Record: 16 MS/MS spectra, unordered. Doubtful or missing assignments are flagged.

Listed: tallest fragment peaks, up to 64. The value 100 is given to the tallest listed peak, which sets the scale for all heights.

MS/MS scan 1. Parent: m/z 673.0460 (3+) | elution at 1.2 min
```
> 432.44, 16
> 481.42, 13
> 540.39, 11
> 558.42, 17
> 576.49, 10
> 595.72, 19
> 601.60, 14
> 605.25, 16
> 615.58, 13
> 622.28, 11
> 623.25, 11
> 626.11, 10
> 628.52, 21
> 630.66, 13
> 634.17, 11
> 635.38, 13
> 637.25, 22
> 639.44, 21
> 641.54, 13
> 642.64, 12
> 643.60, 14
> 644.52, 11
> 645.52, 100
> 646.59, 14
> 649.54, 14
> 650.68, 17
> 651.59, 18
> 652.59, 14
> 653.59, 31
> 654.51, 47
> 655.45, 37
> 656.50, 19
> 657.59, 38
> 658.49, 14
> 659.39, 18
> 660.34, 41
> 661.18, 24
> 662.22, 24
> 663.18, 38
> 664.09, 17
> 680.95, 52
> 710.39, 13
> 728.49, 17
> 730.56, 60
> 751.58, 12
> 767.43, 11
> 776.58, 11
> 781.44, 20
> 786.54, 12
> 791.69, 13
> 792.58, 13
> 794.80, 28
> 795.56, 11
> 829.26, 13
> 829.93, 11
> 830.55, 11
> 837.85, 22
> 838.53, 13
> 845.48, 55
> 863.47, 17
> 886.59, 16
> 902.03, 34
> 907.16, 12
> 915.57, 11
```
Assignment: TLLTQ[Deamidated]VAPPGVTAHVVDVAK
Chance of being right: 0.98
Other possibilities: n/a
Share of listed intensity explained: 32% | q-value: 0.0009 | Order not fixed by the main ion series: T1-L2, T4-Q5, P8-T12, H14-V16, D17-K20
Annotation:
- 645.52: y13^2
- 730.56: y15^2
- 845.48: y17^2
- 680.95: y14^2
- 657.59: b6
- 902.03: y18^2
- 728.49: b7
- 432.44: y4
- 658.49: b6 isotope
- 838.53: y8
- 767.43: y7
- 626.11: b13^2

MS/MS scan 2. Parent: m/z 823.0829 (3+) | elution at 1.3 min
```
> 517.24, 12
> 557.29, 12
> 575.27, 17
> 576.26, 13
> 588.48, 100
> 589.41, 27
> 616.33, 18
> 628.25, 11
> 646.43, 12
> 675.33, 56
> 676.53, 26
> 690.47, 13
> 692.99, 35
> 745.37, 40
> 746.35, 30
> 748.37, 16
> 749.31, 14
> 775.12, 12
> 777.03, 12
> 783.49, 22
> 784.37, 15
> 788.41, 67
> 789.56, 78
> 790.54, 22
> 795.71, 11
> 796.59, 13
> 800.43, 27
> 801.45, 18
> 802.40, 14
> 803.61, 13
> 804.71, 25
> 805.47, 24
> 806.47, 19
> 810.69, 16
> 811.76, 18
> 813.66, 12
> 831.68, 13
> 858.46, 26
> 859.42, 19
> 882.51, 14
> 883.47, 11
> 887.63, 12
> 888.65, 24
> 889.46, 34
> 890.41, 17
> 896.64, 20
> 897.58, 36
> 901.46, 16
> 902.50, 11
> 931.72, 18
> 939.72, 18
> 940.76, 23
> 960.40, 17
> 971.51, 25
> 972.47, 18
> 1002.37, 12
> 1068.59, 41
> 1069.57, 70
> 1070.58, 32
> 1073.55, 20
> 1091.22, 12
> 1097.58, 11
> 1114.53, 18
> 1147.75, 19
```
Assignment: SLSETATQAPQPANVLLEVNDLR with an M+1 precursor
Chance of being right: 0.50
Other possibilities: SLSETATQ[Deamidated]APQPANVLLEVNDLR (confidence 0.25); SLSETATQAPQPAN[Deamidated]VLLEVNDLR (confidence 0.05); SLSETATQAPQ[Deamidated]PANVLLEVNDLR (confidence 0.05)
Annotation (top candidate):
- 789.56: y14^2
- 745.37: y6
- 889.46: b9
- 1070.58: y9
- 858.46: y7
- 971.51: y8
- 616.33: y5
- 1114.53: b11
- 972.47: y8 isotope
- 939.72: y17^2
- 890.41: b9 isotope
- 748.37: b15^2
- 517.24: y4
- 628.25: y11^2

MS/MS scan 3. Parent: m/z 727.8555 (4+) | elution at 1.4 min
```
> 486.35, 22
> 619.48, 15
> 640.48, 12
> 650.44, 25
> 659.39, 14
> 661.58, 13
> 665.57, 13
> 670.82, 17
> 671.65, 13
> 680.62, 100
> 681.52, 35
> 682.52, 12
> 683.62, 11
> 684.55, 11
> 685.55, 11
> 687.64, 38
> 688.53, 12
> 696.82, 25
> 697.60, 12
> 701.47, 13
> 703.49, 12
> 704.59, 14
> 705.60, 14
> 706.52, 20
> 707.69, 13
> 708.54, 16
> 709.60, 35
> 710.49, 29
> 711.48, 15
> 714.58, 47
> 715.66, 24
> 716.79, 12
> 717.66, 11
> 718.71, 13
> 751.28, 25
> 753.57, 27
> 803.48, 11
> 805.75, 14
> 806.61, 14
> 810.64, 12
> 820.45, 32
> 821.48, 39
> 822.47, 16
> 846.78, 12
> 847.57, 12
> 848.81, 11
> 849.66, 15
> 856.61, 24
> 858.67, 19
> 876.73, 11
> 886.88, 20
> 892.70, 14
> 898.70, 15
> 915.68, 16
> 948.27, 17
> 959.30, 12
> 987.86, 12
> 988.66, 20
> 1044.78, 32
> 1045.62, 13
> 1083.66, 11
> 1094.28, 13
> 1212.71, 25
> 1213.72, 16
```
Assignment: TLLQYSPSSTNSQPWHFIVASTEEGK with an M+1 precursor
Chance of being right: 0.85
Other possibilities: n/a
Share of listed intensity explained: 18% | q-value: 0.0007 | Order not fixed by the main ion series: T1-Y5, P7-N11, S12-Q13, P14-I18, S21-K26
Annotation:
- 820.45: y8
- 1044.78: b18^2
- 751.28: y13^2
- 650.44: y6
- 706.52: b6
- 858.67: y15^2
- 915.68: y16^2 or y9-H2O
- 619.48: b5
- 704.59: b13^2
- 1094.28: b19^2
- 803.48: b7 or y8-NH3

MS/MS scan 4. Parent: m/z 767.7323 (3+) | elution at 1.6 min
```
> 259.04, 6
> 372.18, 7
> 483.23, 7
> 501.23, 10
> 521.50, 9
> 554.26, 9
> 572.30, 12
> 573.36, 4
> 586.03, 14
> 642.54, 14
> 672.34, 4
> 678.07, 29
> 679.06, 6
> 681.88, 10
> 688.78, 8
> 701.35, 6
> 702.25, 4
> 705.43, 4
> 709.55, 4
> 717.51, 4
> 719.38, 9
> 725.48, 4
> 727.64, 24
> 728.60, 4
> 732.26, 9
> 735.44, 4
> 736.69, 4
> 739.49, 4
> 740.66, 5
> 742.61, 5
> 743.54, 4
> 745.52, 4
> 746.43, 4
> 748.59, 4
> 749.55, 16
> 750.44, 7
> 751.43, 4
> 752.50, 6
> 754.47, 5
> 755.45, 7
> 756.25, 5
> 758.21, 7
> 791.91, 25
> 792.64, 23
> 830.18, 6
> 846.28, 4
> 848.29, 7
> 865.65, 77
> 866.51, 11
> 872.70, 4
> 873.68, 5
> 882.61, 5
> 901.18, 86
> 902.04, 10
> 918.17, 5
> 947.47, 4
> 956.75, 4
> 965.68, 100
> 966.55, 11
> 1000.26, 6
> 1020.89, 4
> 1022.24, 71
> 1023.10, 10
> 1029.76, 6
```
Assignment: [Acetyl]-SELEAFEVALENVRPTVEVK
Chance of being right: 0.80
Other possibilities: n/a
Annotation:
- 965.68: y17^2
- 901.18: y16^2
- 865.65: y15^2
- 1022.24: y18^2
- 678.07: y12^2
- 791.91: y14^2
- 727.64: y13^2
- 642.54: y11^2
- 586.03: y10^2
- 572.30: b5
- 501.23: b4
- 681.88: y18^3
- 554.26: b5-H2O
- 719.38: b6
- 521.50: y9^2
- 372.18: b3
- 483.23: b4-H2O
- 848.29: b7
- 701.35: b6-H2O
- 259.04: b2
- 947.47: b8
- 573.36: b5 isotope
- 672.34: y6

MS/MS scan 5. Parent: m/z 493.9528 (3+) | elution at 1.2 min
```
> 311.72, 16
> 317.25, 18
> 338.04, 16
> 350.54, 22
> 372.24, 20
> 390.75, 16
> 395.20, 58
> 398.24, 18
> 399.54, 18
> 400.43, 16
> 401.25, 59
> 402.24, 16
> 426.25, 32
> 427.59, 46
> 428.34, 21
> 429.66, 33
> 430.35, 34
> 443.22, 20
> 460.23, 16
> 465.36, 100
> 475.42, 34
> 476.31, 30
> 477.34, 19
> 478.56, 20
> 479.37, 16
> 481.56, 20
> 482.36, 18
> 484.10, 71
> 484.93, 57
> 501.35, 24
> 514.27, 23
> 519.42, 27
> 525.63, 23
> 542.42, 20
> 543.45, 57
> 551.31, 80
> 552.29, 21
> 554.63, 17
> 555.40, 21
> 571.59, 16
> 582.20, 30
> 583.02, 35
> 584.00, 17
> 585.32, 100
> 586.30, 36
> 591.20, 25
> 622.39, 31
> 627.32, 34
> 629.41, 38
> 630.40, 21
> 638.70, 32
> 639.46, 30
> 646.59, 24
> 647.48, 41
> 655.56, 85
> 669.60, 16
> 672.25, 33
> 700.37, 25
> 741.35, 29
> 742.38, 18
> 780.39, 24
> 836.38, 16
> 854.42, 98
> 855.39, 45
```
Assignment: AVGAVN[Deamidated]GPIAQAILGK
Chance of being right: 0.75
Other possibilities: n/a
Annotation:
- 655.56: y14^2
- 629.41: y6
- 627.32: y13^2
- 430.35: y4
- 426.25: b10^2
- 700.37: y7
- 501.35: y5
- 780.39: b9
- 398.24: b5
- 317.25: y3
- 390.75: b9^2

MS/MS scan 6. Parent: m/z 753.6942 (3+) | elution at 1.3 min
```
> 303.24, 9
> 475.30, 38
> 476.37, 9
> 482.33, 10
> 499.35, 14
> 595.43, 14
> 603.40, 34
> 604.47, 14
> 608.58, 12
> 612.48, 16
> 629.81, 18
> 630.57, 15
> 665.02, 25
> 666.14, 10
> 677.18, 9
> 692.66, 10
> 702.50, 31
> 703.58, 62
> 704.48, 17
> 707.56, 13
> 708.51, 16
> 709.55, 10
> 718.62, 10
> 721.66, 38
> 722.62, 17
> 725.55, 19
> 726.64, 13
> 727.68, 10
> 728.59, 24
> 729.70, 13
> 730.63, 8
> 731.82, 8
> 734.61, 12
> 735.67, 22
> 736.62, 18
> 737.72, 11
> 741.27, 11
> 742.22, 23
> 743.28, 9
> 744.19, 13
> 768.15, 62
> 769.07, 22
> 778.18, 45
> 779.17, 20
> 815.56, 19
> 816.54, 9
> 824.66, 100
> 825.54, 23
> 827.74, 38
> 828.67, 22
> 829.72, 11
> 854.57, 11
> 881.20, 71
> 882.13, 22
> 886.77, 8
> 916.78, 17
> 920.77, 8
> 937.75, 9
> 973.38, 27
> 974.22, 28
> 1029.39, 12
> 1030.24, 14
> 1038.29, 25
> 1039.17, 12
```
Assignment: ALENALLEFP[Oxidation]GC[Carbamidomethyl]AMVISHDR
Chance of being right: 0.25
Other possibilities: ALENALLEFPGC[Carbamidomethyl]AM[Oxidation]VISHDR (confidence 0.10)
Annotation (top candidate):
- 824.66: y14^2
- 881.20: y15^2
- 768.15: y13^2
- 703.58: y12^2
- 973.38: y17^2
- 1038.29: y18^2
- 725.55: b7
- 629.81: y11^2
- 916.78: y16^2 or b17^2
- 612.48: b6
- 499.35: b5
- 854.57: b8

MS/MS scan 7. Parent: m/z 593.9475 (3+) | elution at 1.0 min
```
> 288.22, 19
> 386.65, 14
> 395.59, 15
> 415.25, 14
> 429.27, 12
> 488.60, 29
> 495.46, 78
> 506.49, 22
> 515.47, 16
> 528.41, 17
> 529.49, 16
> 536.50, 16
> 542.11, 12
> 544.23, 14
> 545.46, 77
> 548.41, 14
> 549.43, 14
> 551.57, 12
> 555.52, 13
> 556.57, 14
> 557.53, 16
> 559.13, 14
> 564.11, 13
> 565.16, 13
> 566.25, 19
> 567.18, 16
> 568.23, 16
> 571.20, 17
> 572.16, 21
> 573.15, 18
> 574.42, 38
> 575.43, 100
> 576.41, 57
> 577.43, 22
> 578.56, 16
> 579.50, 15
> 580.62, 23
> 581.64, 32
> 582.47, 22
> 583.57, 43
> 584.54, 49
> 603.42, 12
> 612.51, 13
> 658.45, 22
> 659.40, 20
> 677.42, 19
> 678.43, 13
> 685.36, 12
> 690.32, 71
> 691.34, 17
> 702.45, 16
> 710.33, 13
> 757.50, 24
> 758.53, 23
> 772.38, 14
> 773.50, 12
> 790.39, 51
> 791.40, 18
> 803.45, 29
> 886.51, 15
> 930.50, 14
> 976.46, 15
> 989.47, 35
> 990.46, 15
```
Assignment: TQMSQTIWLDPSSER with an M+1 precursor
Chance of being right: 0.99
Other possibilities: n/a
Share of listed intensity explained: 35% | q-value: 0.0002 | Order not fixed by the main ion series: T1-T6, P11-R15
Annotation:
- 575.43: y5
- 495.46: y8^2
- 545.46: b9^2
- 690.32: y6
- 790.39: b7
- 989.47: y8
- 803.45: y7
- 677.42: b6
- 791.40: b7 isotope
- 691.34: y6 isotope
- 990.46: y8 isotope
- 976.46: b8

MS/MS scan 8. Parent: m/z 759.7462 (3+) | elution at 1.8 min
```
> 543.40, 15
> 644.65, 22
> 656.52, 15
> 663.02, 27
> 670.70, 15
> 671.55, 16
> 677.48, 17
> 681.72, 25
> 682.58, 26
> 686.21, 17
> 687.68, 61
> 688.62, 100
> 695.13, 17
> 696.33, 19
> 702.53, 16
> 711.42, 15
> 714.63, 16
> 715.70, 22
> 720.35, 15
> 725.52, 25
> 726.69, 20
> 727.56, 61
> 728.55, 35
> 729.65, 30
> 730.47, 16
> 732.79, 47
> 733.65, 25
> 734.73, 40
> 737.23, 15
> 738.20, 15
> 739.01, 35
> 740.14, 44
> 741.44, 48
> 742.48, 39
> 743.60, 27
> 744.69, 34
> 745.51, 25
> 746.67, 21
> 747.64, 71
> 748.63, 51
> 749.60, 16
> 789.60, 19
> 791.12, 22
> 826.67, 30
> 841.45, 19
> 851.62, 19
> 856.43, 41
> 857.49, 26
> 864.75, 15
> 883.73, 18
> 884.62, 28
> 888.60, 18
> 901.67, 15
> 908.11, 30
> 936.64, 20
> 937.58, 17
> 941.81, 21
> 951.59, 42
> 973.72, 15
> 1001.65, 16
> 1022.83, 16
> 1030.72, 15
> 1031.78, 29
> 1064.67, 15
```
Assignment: MDFDADKLKENLEALLVALK with an M+1 precursor
Chance of being right: 0.98
Other possibilities: n/a
Share of listed intensity explained: 13% | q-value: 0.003 | Order not fixed by the main ion series: M1-D4, A5-D6, K7-L12, E13-A14, L16-V17, A18-K20
Annotation:
- 727.56: y7 or y13^2
- 856.43: y8
- 884.62: y16^2
- 857.49: y8 isotope
- 695.13: b6
- 656.52: y6
- 973.72: b17^2
- 543.40: y5

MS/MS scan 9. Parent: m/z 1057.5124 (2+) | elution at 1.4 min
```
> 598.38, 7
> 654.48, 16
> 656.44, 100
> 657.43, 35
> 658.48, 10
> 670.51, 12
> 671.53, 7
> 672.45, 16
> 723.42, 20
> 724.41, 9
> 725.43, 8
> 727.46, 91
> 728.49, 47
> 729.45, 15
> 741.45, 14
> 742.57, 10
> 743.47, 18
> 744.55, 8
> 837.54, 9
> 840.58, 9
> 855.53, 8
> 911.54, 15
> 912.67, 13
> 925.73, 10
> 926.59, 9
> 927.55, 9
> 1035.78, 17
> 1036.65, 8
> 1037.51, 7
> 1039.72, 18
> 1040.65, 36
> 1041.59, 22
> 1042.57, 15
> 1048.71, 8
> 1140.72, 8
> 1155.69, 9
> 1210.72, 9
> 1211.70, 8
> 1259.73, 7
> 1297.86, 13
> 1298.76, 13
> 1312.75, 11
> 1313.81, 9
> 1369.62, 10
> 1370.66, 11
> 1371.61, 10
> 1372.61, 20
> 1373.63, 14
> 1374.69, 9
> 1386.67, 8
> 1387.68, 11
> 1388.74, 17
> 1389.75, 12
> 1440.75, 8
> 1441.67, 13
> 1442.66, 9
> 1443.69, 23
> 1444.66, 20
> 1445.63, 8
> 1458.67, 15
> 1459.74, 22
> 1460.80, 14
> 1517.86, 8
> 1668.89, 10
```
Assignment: GPIDN[Deamidated]DGFSAVEAIAPGVIDR
Chance of being right: 0.55
Other possibilities: n/a
Annotation:
- 656.44: y6
- 727.46: y7
- 728.49: y7 isotope
- 1040.65: y10
- 657.43: y6 isotope
- 1041.59: y10 isotope
- 911.54: y9
- 1458.67: b15
- 1297.86: y13
- 1298.76: y13 isotope
- 1441.67: b15-NH3
- 1370.66: b14-NH3
- 1387.68: b14
- 1371.61: b14-NH3 isotope
- 1369.62: b14-H2O
- 1442.66: b15-NH3 isotope
- 840.58: y8
- 1210.72: y12
- 1048.71: precursor-H2O^2
- 1440.75: b15-H2O
- 1211.70: y12 isotope

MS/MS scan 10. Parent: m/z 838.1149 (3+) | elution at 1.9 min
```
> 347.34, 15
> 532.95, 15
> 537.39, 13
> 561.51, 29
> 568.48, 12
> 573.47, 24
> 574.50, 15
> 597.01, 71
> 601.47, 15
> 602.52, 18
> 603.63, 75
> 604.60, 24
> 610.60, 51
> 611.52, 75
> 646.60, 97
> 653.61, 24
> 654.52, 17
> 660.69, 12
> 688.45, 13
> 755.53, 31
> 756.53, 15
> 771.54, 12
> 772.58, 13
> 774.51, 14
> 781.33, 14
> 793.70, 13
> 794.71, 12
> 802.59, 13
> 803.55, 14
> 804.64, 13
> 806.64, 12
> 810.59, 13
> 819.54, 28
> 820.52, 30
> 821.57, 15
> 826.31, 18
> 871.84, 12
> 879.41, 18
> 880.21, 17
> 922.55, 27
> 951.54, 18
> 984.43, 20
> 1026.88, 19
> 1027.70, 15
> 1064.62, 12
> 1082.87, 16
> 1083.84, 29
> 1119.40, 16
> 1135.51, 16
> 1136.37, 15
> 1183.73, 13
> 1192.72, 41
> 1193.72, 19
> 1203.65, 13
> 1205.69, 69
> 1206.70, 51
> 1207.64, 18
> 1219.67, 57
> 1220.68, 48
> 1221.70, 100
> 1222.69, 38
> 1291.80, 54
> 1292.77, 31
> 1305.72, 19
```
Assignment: LQESSPLPVLGAVPW[Oxidation]SFDLIATR
Chance of being right: 0.45
Other possibilities: LQESSPLPVLGAVP[Oxidation]WSFDLIATR (confidence 0.25)
Annotation (top candidate):
- 1221.70: y10
- 646.60: b13^2
- 611.52: y10^2
- 597.01: b12^2
- 1291.80: b13
- 1192.72: b12
- 1222.69: y10 isotope
- 755.53: b7
- 1292.77: b13 isotope
- 561.51: b11^2
- 1083.84: b20^2
- 922.55: y8
- 573.47: y5
- 1193.72: b12 isotope
- 951.54: b9
- 879.41: y16^2
- 1119.40: b21^2
- 347.34: y3
- 756.53: b7 isotope
- 688.45: y6
- 1203.65: y10-H2O
- 772.58: y14-H2O^2
- 1064.62: b10

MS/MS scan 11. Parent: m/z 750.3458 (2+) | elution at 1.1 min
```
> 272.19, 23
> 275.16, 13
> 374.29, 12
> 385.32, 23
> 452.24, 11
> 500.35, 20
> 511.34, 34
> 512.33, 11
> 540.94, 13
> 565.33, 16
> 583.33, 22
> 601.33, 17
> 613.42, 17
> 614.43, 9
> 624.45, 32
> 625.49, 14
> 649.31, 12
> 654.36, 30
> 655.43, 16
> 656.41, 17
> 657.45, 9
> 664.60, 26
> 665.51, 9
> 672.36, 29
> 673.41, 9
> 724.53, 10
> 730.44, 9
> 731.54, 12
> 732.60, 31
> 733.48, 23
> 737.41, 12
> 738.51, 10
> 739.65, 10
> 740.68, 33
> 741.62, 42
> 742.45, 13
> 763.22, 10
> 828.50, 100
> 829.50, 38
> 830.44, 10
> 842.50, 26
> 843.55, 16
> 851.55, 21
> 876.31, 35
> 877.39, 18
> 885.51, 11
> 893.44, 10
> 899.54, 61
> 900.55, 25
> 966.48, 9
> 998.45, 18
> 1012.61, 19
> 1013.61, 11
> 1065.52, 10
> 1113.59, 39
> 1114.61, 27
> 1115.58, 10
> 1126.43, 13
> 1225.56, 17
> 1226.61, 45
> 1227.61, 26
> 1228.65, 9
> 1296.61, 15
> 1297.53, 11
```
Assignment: C[Pyro-carbamidomethyl]FENDNIIHVAGK
Chance of being right: 0.60
Other possibilities: n/a
Annotation:
- 741.62: precursor-H2O^2
- 876.31: b7
- 511.34: y5
- 624.45: y6
- 851.55: y8
- 877.39: b7 isotope
- 1225.56: b10
- 1296.61: b11
- 625.49: y6 isotope
- 275.16: y3
- 540.94: y10^2
- 1126.43: b9
- 737.41: y7
- 649.31: b5
- 374.29: y4
- 1297.53: b11 isotope
- 512.33: y5 isotope
- 763.22: b6
- 966.48: y9

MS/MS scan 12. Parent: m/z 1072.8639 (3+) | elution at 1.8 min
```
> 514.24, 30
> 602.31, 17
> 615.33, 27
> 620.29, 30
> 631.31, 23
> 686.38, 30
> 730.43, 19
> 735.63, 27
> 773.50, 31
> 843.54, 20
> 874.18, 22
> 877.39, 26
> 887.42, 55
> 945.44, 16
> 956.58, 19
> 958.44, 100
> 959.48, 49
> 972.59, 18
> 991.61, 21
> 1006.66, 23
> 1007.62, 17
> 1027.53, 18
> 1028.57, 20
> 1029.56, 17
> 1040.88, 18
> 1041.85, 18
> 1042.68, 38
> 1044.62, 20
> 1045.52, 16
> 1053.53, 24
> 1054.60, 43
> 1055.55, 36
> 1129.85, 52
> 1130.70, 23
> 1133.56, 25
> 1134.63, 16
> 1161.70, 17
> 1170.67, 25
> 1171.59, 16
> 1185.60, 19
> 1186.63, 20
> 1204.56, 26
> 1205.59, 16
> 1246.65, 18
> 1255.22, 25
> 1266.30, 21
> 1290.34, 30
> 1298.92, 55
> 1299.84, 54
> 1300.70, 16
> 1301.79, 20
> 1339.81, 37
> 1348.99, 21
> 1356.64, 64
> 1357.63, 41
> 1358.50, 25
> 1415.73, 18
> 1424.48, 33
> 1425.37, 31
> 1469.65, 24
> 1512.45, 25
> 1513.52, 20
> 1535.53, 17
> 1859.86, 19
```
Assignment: SFSQAVSGLNAAATN[Deamidated]LDVIGNNIANSATYGFK
Chance of being right: 0.55
Other possibilities: SFSQAVSGLNAAATNLDVIGN[Deamidated]NIANSATYGFK (confidence 0.15); SFSQAVSGLNAAATNLDVIGNNIANSATYGFK with an M+1 precursor (confidence 0.15)
Annotation (top candidate):
- 958.44: y9
- 1356.64: y13
- 1298.92: y26^2
- 887.42: y8
- 1129.85: b23^2
- 1357.63: y13 isotope
- 1042.68: y20^2
- 1339.81: y27-H2O^2
- 773.50: y7
- 686.38: y6
- 620.29: b6
- 514.24: y4
- 735.63: y14^2
- 615.33: y5
- 1204.56: b13
- 877.39: b9
- 1133.56: b12
- 1170.67: y23^2
- 1053.53: y10-H2O
- 1469.65: y14
- 991.61: b10
- 1348.99: y27^2
- 1266.30: b26^2
- 1186.63: b13-H2O
- 1301.79: b27^2
- 1185.60: y11
- 956.58: y18^2
- 1246.65: y25-H2O^2
- 602.31: b6-H2O
- 1161.70: y23-H2O^2
- 1134.63: b12 isotope
- 1205.59: b13 isotope

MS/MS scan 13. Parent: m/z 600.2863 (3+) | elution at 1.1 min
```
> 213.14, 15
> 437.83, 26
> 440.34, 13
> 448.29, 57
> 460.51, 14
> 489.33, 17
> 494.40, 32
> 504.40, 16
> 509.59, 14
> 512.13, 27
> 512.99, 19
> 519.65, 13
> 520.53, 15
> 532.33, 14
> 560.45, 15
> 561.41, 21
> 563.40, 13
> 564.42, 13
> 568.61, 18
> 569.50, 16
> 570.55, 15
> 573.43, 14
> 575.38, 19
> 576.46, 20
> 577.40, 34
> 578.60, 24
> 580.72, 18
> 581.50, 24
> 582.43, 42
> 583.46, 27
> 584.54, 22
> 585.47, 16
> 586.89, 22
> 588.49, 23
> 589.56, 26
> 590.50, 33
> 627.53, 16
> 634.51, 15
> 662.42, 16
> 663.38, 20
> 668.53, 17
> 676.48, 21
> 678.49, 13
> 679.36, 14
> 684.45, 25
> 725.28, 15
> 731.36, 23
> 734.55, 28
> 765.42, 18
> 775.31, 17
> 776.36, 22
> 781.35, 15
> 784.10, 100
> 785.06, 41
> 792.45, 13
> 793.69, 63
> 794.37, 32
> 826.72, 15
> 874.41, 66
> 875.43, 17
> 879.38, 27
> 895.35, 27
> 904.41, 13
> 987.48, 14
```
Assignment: VIN[Deamidated]GFMIQGGGFEP[Oxidation]GMK
Chance of being right: 0.70
Other possibilities: VIN[Deamidated]GFMIQGGGFEPGM[Oxidation]K (confidence 0.25)
Annotation (top candidate):
- 793.69: y15^2
- 448.29: y4 or y9^2
- 577.40: y5
- 895.35: y9
- 776.36: b7
- 676.48: b13^2
- 663.38: b6
- 781.35: y7
- 634.51: y12^2
- 213.14: b2
- 532.33: b5
- 904.41: b8

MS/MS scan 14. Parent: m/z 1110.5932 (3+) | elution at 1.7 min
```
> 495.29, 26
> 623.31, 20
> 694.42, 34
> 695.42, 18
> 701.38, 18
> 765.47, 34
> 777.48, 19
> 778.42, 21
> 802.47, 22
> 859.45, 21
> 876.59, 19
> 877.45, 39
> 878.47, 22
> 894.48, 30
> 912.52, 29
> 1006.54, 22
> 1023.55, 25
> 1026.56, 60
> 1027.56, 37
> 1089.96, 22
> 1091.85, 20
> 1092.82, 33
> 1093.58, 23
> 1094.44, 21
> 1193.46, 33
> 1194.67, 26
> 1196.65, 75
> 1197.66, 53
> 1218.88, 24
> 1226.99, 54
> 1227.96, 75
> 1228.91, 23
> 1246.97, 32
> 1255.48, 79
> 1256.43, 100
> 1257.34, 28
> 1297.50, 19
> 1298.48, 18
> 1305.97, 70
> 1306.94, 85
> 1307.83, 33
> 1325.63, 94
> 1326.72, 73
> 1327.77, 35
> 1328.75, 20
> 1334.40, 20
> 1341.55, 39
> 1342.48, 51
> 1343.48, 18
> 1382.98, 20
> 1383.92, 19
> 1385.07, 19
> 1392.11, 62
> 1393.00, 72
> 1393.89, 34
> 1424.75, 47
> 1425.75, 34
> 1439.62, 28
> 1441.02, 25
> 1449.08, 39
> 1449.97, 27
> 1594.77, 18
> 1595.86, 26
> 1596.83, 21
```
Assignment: M[Oxidation]GSAALTATGPVLN[Deamidated]VLPLAINLHATEDLPTLAK
Chance of being right: 0.20
Other possibilities: M[Oxidation]GSAALTATGPVLNVLPLAIN[Deamidated]LHATEDLPTLAK (confidence 0.15)
Annotation (top candidate):
- 1255.48: y24^2
- 1226.99: y23^2
- 877.45: b10
- 1449.08: y28^2
- 1341.55: y26^2
- 802.47: b9-H2O
- 878.47: b10 isotope
- 859.45: b10-H2O
- 701.38: b8-H2O

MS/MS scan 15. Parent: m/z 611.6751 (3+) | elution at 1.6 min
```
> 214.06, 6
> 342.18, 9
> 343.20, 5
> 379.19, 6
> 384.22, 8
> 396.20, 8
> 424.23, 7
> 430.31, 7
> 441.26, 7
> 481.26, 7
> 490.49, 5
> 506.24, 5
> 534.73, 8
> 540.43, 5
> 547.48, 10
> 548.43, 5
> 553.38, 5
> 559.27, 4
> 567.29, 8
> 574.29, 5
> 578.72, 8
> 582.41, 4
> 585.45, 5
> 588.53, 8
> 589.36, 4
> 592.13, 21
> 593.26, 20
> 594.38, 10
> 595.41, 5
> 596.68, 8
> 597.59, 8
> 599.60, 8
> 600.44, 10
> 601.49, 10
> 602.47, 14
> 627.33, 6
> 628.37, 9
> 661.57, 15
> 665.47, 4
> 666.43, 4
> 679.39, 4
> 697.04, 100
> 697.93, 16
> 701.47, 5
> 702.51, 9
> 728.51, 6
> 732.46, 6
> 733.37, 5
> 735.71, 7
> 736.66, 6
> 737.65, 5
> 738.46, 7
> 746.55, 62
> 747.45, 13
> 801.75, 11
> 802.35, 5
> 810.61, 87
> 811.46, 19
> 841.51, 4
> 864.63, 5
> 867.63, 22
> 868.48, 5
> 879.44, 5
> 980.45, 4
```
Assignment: VNQVAEVLQ[Deamidated]LAHLLER
Chance of being right: 0.95
Other possibilities: n/a
Share of listed intensity explained: 47% | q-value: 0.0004 | Order not fixed by the main ion series: Q9-L10, A11-R16
Annotation:
- 697.04: y12^2
- 810.61: y14^2
- 746.55: y13^2
- 867.63: y15^2
- 661.57: y11^2
- 547.48: y9^2
- 342.18: b3
- 596.68: y10^2
- 424.23: b4-NH3
- 738.46: y6
- 441.26: b4
- 214.06: b2
- 980.45: y8

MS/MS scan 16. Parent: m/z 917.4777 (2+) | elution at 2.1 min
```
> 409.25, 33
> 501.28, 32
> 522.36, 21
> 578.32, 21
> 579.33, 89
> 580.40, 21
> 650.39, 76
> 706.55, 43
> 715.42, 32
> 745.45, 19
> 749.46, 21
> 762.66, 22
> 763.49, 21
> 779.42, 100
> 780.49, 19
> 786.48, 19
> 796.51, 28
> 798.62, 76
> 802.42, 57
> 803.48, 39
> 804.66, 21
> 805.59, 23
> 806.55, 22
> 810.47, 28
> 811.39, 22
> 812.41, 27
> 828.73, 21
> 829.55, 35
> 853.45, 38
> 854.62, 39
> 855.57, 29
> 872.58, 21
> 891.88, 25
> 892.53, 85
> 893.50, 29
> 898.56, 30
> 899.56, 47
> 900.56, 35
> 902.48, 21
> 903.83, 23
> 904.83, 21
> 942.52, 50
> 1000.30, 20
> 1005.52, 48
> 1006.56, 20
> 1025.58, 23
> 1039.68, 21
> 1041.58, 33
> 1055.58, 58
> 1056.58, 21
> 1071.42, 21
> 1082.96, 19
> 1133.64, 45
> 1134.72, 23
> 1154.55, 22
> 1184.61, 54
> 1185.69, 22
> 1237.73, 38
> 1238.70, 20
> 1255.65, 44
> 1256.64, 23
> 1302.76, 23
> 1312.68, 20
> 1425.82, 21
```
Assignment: DLSEE[Methyl]LQILEAGLFSR
Chance of being right: 0.40
Other possibilities: DLSE[Methyl]ELQILEAGLFSR (confidence 0.40); D[Methyl]LSEELQILEAGLFSR (confidence 0.05)
Annotation (top candidate):
- 779.42: y7
- 579.33: y5
- 892.53: y8
- 650.39: y6
- 1055.58: b9
- 1184.61: b10
- 942.52: b8
- 1005.52: y9
- 1133.64: y10
- 1255.65: b11
- 829.55: b7
- 409.25: y3
- 893.50: y8 isotope
- 812.41: b7-NH3
- 1134.72: y10 isotope
- 1256.64: b11 isotope
- 1185.69: b10 isotope
- 580.40: y5 isotope
- 1425.82: b13
- 522.36: y4
- 1056.58: b9 isotope
- 1312.68: b12
- 1006.56: y9 isotope
- 780.49: y7 isotope

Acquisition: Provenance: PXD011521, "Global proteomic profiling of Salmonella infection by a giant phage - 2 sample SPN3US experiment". Protease: trypsin. Acquisition was done on LTQ Orbitrap Velos. Low-resolution MS/MS; allow 0.5 m/z on fragment masses.